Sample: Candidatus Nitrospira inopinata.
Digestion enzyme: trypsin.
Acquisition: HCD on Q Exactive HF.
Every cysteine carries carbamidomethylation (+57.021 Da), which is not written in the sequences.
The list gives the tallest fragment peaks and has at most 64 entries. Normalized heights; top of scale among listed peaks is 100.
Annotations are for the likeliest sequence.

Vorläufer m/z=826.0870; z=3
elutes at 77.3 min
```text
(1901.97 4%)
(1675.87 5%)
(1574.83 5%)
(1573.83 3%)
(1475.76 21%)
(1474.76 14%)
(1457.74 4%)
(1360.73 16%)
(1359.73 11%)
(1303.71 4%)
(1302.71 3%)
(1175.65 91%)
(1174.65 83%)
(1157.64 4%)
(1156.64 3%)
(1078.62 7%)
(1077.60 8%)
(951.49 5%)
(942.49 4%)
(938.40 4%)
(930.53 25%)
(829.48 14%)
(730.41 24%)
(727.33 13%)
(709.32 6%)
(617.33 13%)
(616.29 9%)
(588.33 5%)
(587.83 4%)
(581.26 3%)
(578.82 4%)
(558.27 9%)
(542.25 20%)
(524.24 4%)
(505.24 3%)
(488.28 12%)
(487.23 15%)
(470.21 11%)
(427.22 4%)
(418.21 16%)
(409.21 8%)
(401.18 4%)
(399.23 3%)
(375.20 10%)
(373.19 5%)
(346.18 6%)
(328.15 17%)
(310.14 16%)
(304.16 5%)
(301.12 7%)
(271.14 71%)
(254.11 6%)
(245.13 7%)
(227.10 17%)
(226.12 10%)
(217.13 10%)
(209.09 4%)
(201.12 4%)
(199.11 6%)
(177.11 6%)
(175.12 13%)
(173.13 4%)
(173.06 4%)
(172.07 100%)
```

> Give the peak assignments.
y1 +R (175.12) | y2 +E (304.16) | y3 +A (375.20) | y4 +L (488.28) | y5 +E (617.33) | y6 +L (730.41) | y7 +V (829.48) | y8 +T (930.53) | y9 +F (1077.60) | y10 +P (1174.65) | y10++ (587.83) | y11 +Q (1302.71) | y12 +G (1359.73) | y13 +D (1474.76) | y14 +V (1573.83) | b1 +(carb)-Q (172.07) | b2 +V (271.14) | b3 +F (418.21) | b4 +S (505.24) | y10-H2O (1156.64) | y10-H2O++ (578.82) | y13-NH3 (1457.74) | b2-NH3 (254.11) | b3-NH3 (401.18) | b4-H2O (487.23) | b5-H2O (558.27) | internal-DG (173.06) | internal-TV-CO (173.13) | internal-PE-CO (199.11) | internal-TV (201.12) | internal-PE-H2O (209.09) | internal-PF-CO (217.13) | internal-QP (226.12) | internal-PE (227.10) | internal-PF (245.13) | internal-DGQ (301.12) | internal-PET-H2O (310.14) | internal-PET (328.15) | internal-PFT (346.18) | internal-QPF (373.19) | internal-PETVD (542.25) | y10++ isotope (588.33) | y10-H2O isotope (1157.64) | y10 isotope (1175.65) | y11 isotope (1303.71) | y12 isotope (1360.73) | y13 isotope (1475.76) | y14 isotope (1574.83)

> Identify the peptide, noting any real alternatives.
(carb)-QVFSAPETVDGQPFTVLELAER - probable, 90%

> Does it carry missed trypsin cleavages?
None were missed.

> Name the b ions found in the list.
b1, b2, b3 and b4.

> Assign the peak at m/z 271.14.
Assignment for m/z 271.14: b2, i.e. the first 2 residues (QV), charge 1+.

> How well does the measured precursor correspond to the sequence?
The calculated m/z is 826.0833, so the error is +4.4 ppm.